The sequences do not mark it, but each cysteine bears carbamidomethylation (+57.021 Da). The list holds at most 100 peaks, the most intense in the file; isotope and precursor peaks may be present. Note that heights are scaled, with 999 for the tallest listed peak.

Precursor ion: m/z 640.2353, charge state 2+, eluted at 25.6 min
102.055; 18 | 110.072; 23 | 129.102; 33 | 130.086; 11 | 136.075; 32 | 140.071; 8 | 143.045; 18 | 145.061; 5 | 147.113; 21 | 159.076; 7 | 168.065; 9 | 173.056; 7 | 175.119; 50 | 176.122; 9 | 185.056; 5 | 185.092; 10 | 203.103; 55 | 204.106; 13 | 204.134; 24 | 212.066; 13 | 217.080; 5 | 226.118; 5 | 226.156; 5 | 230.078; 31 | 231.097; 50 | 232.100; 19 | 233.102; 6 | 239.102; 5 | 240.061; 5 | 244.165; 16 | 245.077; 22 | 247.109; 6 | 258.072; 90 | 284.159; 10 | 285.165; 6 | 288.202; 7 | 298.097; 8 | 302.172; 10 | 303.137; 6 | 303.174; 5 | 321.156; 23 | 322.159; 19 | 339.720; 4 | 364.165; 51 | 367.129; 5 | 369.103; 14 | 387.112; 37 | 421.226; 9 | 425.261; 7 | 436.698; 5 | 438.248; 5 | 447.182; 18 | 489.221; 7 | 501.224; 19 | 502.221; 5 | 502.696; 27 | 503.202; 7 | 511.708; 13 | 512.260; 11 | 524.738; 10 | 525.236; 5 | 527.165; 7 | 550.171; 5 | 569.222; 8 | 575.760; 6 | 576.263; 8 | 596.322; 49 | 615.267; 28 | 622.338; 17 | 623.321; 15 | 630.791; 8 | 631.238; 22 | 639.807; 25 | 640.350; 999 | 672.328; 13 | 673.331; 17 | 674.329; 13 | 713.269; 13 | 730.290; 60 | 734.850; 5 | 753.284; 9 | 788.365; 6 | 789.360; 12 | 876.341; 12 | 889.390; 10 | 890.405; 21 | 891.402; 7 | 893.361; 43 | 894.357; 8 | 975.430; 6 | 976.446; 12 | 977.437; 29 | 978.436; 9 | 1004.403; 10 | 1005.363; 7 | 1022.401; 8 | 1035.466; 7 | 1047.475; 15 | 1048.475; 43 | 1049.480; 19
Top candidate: [Formyl]-GGDEYDNHCGK - moderate
Measured neutral mass: 1278.456 Da
Peak labels: 102.055 is immonium E, 110.072 is immonium H, 129.102 is y1-18, 130.086 is y1-17, 136.075 is immonium Y, 143.045 is b2, 145.061 is int(GD-28), 147.113 is y1, 173.056 is int(GD), 204.134 is y2, 217.080 is int(DE-28), 230.078 is a3, 240.061 is b3-18, 245.077 is int(DE), 258.072 is b3, 298.097 is int(HC), 364.165 is y3, 369.103 is b4-18, 387.112 is b4, 447.182 is y7(2+), 501.224 is y4, 502.696 is y8-18(2+), 503.202 is y8-18(2+) 13C, 511.708 is y8(2+), 527.165 is int(DNHC), 550.171 is b5, 569.222 is y9(2+), 615.267 is y5, 631.238 is precursor-18(2+), 713.269 is y6-17, 730.290 is y6, 893.361 is y7, 894.357 is y7 13C, 1005.363 is y8-17, 1022.401 is y8

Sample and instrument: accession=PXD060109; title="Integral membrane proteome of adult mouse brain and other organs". The origin of the sample is Mus musculus. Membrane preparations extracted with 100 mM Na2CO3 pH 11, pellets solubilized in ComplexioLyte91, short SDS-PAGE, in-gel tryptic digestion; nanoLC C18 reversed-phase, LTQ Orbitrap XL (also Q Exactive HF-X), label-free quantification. Experimental condition: genotype: wild type; material: spleen; extract: integral membrane fraction (carbonate-extracted); time: adult. Protein digestion was performed with trypsin.